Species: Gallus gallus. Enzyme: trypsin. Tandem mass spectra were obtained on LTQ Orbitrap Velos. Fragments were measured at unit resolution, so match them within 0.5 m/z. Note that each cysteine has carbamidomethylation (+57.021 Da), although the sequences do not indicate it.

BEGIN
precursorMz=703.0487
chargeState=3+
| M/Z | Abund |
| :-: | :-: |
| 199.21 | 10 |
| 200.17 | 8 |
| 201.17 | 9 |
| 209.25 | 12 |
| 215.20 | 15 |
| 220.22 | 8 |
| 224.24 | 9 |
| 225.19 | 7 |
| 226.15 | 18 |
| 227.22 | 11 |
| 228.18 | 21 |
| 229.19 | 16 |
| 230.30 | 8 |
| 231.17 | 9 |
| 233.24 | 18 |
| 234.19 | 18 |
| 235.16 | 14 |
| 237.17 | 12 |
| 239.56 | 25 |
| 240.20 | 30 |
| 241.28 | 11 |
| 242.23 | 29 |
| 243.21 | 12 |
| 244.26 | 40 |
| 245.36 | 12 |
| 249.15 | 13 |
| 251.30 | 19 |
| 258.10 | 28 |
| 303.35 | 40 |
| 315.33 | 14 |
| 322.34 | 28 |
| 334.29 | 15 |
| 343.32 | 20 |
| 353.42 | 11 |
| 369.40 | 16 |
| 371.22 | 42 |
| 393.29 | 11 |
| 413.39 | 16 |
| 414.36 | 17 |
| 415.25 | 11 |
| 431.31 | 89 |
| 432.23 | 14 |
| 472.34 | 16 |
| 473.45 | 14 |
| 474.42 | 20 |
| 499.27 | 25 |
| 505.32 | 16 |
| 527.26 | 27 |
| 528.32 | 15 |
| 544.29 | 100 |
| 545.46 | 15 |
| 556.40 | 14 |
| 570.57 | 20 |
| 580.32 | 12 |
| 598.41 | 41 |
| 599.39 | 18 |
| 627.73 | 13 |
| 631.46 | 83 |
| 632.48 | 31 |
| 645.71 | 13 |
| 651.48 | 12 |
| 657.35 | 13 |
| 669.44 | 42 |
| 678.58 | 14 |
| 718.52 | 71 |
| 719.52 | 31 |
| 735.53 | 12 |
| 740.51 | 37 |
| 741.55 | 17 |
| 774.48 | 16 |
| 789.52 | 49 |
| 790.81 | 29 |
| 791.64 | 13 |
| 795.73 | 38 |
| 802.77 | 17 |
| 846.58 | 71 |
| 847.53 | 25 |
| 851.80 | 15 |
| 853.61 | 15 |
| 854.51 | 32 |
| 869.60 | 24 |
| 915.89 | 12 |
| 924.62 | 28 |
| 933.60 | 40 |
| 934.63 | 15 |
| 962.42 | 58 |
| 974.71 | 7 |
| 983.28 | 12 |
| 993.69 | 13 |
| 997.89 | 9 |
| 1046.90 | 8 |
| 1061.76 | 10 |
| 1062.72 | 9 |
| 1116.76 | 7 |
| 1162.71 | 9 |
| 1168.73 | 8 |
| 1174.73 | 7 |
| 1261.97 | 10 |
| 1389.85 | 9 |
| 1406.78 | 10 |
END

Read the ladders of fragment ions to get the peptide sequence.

For the precursor at m/z 703.0487 in charge state 3+, the neutral mass is 2106.124 Da.

Reading from the C-terminal end, the y series starts at water plus a proton (19.018):
y2 303.35: +284.33 = a gap, perhaps F + H, or H + M(+15.99), or K/Q + R
y3 431.31: +127.96 = K/Q
y4 544.29: +112.98 = L/I
y5 631.46: +87.17 = S
y6 718.52: +87.06 = S
y7 789.52: +71.00 = A
y8 846.58: +57.06 = G
y9 933.60: +87.02 = S
Whole peptide (MH+) minus the last y ion: 1173.53 = an unassigned stretch

b ladder as read from the N-terminus, with a proton (1.007) as the base:
b(n) 228.18: +227.17 = a gap, perhaps A + R, or K/Q + V, or L/I + N
b(n) 343.32: +115.14 = D
b(n) 598.41: +255.09 = a gap, perhaps R + V
b(n) 669.44: +71.03 = A
b(n) 740.51: +71.07 = A
b(n) 853.61: +113.10 = L/I
b(n) 924.62: +71.01 = A
b(n) 1061.76: +137.14 = H
b(n) 1174.73: +112.97 = L/I
b(n) 1389.85: +215.12 = a gap, perhaps K/Q + S, or N + T

The steps fix [gap 227.17]D[gap 255.09]AALAHLSGASSL(K/Q)[gap 284.33], where a mass stands for residues that they leave open. Leu and Ile weigh the same, so both are written L.

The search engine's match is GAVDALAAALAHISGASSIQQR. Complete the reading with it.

227.17 Da is GAV, whose residues add up to 227.127.
255.09 Da is ALA, whose residues add up to 255.158.
284.33 Da is QR, whose residues add up to 284.160.
Its calculated mass is 2106.118 Da, and the precursor gives 2106.124.

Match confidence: 99%
Assignments: b3 228.18, y2 303.35, b4 343.32, y3 431.31, y3 M+1 432.23, y4 544.29, y4 M+1 545.46, b7 598.41, b7 M+1 599.39, y19^3 or y12^2 627.73, y5 631.46, y5 M+1 632.48, b8 669.44, y6 718.52, y6 M+1 719.52, b9 740.51, b9 M+1 741.55, y7 789.52, y8 846.58, b10 853.61, b11 924.62, y9 933.60, y9 M+1 934.63, b12 1061.76, b13 1174.73, b16 1389.85